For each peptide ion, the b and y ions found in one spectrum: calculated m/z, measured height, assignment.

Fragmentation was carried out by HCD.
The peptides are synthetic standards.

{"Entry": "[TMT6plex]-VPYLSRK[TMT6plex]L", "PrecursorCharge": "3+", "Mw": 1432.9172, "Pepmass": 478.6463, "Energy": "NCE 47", "msms": {"132.102": [3, "y1"], "329.239": [100, "b1"], "366.750": [2, "y4(2+)"], "423.292": [2, "y5(2+)"], "426.291": [9, "b2"], "489.360": [15, "y2"], "504.824": [2, "y6(2+)"], "553.350": [14, "y7(2+)"], "589.355": [20, "b3"], "702.439": [2, "b4"], "732.493": [2, "y4"], "789.471": [1, "b5"], "1105.693": [4, "y7"]}}

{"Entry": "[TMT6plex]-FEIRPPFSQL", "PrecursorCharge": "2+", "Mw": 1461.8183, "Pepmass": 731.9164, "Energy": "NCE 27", "msms": {"260.160": [8, "y2"], "347.193": [13, "y3"], "377.239": [32, "b1"], "506.281": [96, "b2"], "558.824": [10, "b7(2+)"], "602.340": [20, "b8(2+)"], "619.365": [14, "b3"], "666.369": [76, "b9(2+)"], "688.366": [100, "y6"], "775.466": [57, "b4"], "844.468": [13, "y7"], "957.552": [44, "y8"], "1086.594": [27, "y9"]}}

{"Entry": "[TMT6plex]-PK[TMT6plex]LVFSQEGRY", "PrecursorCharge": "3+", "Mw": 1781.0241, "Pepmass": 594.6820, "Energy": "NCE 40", "msms": {"182.081": [21, "y1"], "338.182": [5, "y2"], "342.744": [72, "b2(2+)"], "395.204": [61, "y3"], "399.286": [100, "b3(2+)"], "448.820": [86, "b4(2+)"], "522.354": [38, "b5(2+)"], "524.246": [9, "y4"], "565.871": [34, "b6(2+)"], "629.900": [27, "b7(2+)"], "652.305": [9, "y5"], "684.481": [4, "b2"], "694.421": [22, "b8(2+)"], "722.932": [17, "b9(2+)"], "728.411": [6, "y10(2+)"], "739.337": [29, "y6"], "797.565": [6, "b3"], "886.405": [37, "y7"], "896.633": [5, "b4"], "985.474": [18, "y8"], "1098.558": [14, "y9"]}}

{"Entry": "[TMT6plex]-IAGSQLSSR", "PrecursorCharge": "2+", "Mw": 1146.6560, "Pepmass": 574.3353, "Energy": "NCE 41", "msms": {"175.119": [100, "y1"], "262.151": [16, "y2"], "343.254": [44, "b1"], "349.183": [11, "y3"], "414.291": [24, "b2"], "462.267": [8, "y4"], "471.313": [30, "b3"], "558.345": [41, "b4"], "590.326": [5, "y5"], "677.358": [6, "y6"], "686.403": [77, "b5"], "734.379": [22, "y7"], "799.488": [16, "b6"], "805.416": [71, "y8"], "886.520": [11, "b7"]}}

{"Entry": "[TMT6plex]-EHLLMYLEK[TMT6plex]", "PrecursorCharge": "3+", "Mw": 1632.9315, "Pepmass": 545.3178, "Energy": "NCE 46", "msms": {"248.639": [13, "b2(2+)"], "305.182": [13, "b3(2+)"], "359.213": [32, "b1"], "361.724": [4, "b4(2+)"], "376.276": [23, "y1"], "496.272": [100, "b2"], "505.318": [24, "y2"], "609.356": [35, "b3"], "618.402": [14, "y3"], "722.440": [10, "b4"], "781.466": [6, "y4"], "853.480": [2, "b5"], "912.506": [2, "y5"]}}

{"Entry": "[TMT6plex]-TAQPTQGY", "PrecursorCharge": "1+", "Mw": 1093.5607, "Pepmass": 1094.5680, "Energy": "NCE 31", "msms": {"182.081": [1, "y1"], "331.218": [12, "b1"], "367.161": [3, "y3"], "402.255": [27, "b2"], "468.209": [2, "y4"], "530.314": [100, "b3"], "565.262": [18, "y5"], "627.366": [3, "b4"], "693.320": [2, "y6"], "728.414": [14, "b5"], "856.473": [18, "b6"], "913.494": [9, "b7"]}}

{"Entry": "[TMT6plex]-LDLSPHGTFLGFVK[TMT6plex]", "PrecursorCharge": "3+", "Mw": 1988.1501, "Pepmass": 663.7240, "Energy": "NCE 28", "msms": {"376.276": [42, "y1"], "446.758": [26, "b6(2+)"], "458.281": [12, "b2"], "475.269": [32, "b7(2+)"], "475.344": [24, "y2"], "525.793": [52, "b8(2+)"], "599.327": [72, "b9(2+)"], "622.413": [26, "y3"], "655.869": [70, "b10(2+)"], "658.397": [32, "b4"], "679.434": [100, "y4"], "684.380": [40, "b11(2+)"], "757.914": [24, "b12(2+)"], "766.445": [10, "y12(2+)"], "792.518": [44, "y5"], "807.448": [8, "b13(2+)"], "892.509": [8, "b6"], "939.586": [20, "y6"], "1097.656": [16, "y8"]}}

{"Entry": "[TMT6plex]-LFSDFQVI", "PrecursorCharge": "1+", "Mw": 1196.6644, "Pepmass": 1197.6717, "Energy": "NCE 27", "msms": {"343.254": [21, "b1"], "359.229": [1, "y3"], "490.323": [24, "b2"], "577.355": [15, "b3"], "692.382": [89, "b4"], "839.450": [42, "b5"], "855.425": [2, "y7"], "967.509": [100, "b6"], "1066.577": [97, "b7"]}}

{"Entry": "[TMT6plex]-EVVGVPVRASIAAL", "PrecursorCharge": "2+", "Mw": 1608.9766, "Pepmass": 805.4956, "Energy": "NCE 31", "msms": {"132.102": [10, "y1"], "359.213": [53, "b1"], "458.281": [45, "b2"], "533.335": [18, "b8(2+)"], "557.350": [32, "b3"], "568.853": [7, "b9(2+)"], "612.369": [13, "b10(2+)"], "614.371": [24, "b4"], "668.911": [21, "b11(2+)"], "704.430": [56, "b12(2+)"], "713.440": [65, "b5"], "739.948": [100, "b13(2+)"], "897.552": [42, "y9"], "909.561": [9, "b7"], "1053.641": [35, "y11"], "1152.710": [29, "y12"], "1251.778": [32, "y13"]}}

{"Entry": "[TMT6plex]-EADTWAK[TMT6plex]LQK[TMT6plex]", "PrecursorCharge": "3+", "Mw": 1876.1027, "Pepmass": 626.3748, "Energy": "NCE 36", "msms": {"359.213": [35, "b1"], "376.276": [43, "y1"], "430.250": [13, "b2"], "487.842": [18, "y4(2+)"], "504.334": [38, "y2"], "523.360": [23, "y5(2+)"], "545.277": [97, "b3"], "616.400": [19, "y6(2+)"], "617.418": [37, "y3"], "630.853": [42, "b7(2+)"], "646.325": [24, "b4"], "666.924": [100, "y7(2+)"], "687.395": [24, "b8(2+)"], "724.437": [11, "y8(2+)"], "751.424": [26, "b9(2+)"], "759.956": [41, "y9(2+)"], "832.404": [15, "b5"], "903.441": [19, "b6"], "974.676": [11, "y4"], "1045.713": [10, "y5"], "1231.793": [3, "y6"], "1260.699": [4, "b7"], "1373.783": [2, "b8"], "1501.842": [2, "b9"]}}